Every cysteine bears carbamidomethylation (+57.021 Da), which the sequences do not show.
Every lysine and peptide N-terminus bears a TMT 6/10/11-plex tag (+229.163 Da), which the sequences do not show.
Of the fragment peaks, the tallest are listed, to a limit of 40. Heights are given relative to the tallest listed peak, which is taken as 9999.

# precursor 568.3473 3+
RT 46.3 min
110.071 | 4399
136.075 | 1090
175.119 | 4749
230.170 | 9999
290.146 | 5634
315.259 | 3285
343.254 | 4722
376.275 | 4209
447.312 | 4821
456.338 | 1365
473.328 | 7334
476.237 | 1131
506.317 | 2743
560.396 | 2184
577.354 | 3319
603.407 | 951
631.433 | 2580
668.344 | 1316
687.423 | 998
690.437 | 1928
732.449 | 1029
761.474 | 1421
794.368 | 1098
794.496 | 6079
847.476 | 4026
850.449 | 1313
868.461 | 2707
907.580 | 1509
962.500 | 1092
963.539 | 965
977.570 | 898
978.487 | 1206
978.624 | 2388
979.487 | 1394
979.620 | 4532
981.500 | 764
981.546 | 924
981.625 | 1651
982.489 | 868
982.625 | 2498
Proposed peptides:
* GTLSVVAVYHAK: 65%
Assignments: 110.071 = Imm-H | 136.075 = Imm-Y | 230.170 = cleaved tag | 376.275 = y1 | 447.312 = y2 | 473.328 = a3 | 687.423 = b5

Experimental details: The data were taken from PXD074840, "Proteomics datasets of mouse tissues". Taxon: Mus musculus. Experimental condition: strain: C57BL/6N; sex: male and female mixed in TMT set. enzyme=trypsin. These are HCD spectra acquired on Orbitrap Exploris 240.